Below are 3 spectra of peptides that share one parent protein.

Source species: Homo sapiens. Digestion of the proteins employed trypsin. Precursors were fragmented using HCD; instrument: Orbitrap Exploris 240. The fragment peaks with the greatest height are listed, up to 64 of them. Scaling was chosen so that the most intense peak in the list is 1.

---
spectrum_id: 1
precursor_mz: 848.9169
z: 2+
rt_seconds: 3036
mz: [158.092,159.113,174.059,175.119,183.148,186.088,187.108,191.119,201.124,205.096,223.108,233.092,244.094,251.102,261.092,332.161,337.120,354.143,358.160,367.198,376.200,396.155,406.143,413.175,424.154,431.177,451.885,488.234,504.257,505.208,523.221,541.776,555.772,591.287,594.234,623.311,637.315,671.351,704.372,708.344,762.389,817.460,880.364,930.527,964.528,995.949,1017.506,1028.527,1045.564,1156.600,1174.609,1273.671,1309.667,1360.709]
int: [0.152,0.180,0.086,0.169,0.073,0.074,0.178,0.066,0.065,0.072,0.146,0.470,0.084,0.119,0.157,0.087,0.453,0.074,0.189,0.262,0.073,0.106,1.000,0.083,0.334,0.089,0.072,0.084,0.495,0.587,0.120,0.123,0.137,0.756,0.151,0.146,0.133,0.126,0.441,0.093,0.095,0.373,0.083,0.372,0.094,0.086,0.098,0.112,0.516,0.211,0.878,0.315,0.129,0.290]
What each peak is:
| m/z | ion |
|---|---|
| 367.198 | y_3 |
| 504.257 | y_4 |
| 591.287 | y_5 |
| 704.372 | y_6 |
| 817.460 | y_7 |
| 930.527 | y_8 |
| 1045.564 | y_9 |
| 1174.609 | y_10 |
| 1273.671 | y_11 |
| 1360.709 | y_12 |
| 762.389 | y_13²⁺ |
| 174.059 | b_1 |
| 337.120 | b_2 |
| 424.154 | b_3 |
| 523.221 | b_4 |
| 880.364 | b_7 |
| 1028.527 | y_9-NH3 |
| 1156.600 | y_10-H2O |
| 406.143 | b_3-H2O |
| 505.208 | b_4-H2O |
| 396.155 | a_3 |
| 159.113 | internal SV-CO |
| 187.108 | internal SV |
| 201.124 | internal IS |
| 223.108 | internal YS-CO |
| 233.092 | internal YS-H2O |
| 251.102 | internal YS |
| 358.160 | internal EDL |
| 431.177 | internal SVED |
Top hit: [Acetyl]-MYSVEDLLISHGYK
Certainty: 99%
Lower-ranked matches: none found

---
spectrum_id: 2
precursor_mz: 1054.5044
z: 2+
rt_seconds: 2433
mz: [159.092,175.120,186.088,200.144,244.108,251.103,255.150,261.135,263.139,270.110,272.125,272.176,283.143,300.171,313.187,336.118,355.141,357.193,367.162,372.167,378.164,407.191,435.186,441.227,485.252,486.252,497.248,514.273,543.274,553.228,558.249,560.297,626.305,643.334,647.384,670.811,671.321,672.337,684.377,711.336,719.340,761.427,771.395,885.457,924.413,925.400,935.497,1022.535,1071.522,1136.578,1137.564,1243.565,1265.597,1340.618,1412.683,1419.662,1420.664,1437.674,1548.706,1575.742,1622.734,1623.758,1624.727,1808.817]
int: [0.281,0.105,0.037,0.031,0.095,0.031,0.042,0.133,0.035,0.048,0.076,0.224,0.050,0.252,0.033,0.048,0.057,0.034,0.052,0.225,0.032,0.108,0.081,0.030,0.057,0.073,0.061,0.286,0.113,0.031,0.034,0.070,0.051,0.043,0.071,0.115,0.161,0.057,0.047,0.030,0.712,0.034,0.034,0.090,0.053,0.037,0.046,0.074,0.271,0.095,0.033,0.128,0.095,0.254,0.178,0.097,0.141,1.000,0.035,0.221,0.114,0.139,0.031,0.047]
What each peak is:
| m/z | ion |
|---|---|
| 175.120 | y_1 |
| 514.273 | y_4 |
| 684.377 | y_6 |
| 885.457 | y_8 |
| 1071.522 | y_10 |
| 1243.565 | y_12 |
| 1340.618 | y_13 |
| 670.811 | y_13²⁺ |
| 1437.674 | y_14 |
| 719.340 | y_14²⁺ |
| 1622.734 | y_16 |
| 1808.817 | y_17 |
| 300.171 | b_2 |
| 486.252 | b_3 |
| 543.274 | b_4 |
| 671.321 | b_5 |
| 497.248 | y_4-NH3 |
| 1419.662 | y_14-H2O |
| 1420.664 | y_14-NH3 |
| 1548.706 | y_15-NH3 |
| 272.176 | a_2 |
| 643.334 | a_5 |
| 186.088 | internal GQ |
| 244.108 | internal WG |
| 270.110 | internal PGD |
| 283.143 | internal GQP |
| 357.193 | internal LWG |
| 367.162 | internal PPGD |
| 372.167 | internal WGQ |
| 485.252 | internal LWGQ |
| 553.228 | internal PPGDGE |
| 159.092 | imm W |
Top hit: WLWGQPPGDGENSGLPNQR
Certainty: 99%
Lower-ranked matches: none found

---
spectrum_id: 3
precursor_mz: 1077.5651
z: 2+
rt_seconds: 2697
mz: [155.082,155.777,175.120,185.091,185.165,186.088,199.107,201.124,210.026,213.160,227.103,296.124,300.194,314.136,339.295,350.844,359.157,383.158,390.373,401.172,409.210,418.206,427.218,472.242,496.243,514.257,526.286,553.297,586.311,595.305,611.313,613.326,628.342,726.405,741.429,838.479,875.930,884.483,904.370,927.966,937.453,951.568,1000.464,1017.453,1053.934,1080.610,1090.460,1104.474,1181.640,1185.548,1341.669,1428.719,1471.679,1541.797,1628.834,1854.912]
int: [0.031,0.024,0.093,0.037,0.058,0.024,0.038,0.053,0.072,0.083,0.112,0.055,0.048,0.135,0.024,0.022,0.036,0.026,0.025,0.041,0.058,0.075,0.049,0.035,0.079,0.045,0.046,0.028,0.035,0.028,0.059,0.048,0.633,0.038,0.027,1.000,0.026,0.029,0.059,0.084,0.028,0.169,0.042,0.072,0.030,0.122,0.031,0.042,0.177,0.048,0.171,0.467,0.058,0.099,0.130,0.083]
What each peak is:
| m/z | ion |
|---|---|
| 175.120 | y_1 |
| 418.206 | y_3 |
| 628.342 | y_5 |
| 741.429 | y_6 |
| 838.479 | y_7 |
| 951.568 | y_8 |
| 1080.610 | y_9 |
| 1181.640 | y_10 |
| 1341.669 | y_11 |
| 1428.719 | y_12 |
| 1541.797 | y_13 |
| 1628.834 | y_14 |
| 1854.912 | y_16 |
| 927.966 | y_16²⁺ |
| 213.160 | b_2 |
| 300.194 | b_3 |
| 526.286 | b_5 |
| 613.326 | b_6 |
| 726.405 | b_7 |
| 401.172 | y_3-NH3 |
| 514.257 | y_4-NH3 |
| 611.313 | y_5-NH3 |
| 595.305 | b_6-H2O |
| 1185.548 | b_11-H2O |
| 185.165 | a_2 |
| 185.091 | internal SP |
| 199.107 | internal PE-CO |
| 201.124 | internal LS |
| 227.103 | internal PE |
| 296.124 | internal SPE-H2O |
| 314.136 | internal SPE |
| 427.218 | internal LSPE |
Top hit: VLSPESLSC[Carbamidomethyl]TEIPIPLNER
Certainty: 99%
Lower-ranked matches: none found

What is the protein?
Junctional cadherin 5-associated protein (JCAD, Q9P266).

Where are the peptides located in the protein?
MYSVEDLLISHGYK (1-14), VLSPESLSCTEIPIPLNER (235-253), WLWGQPPGDGENSGLPNQR (499-517).

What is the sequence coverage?
52 of the 1359 residues, or 4%.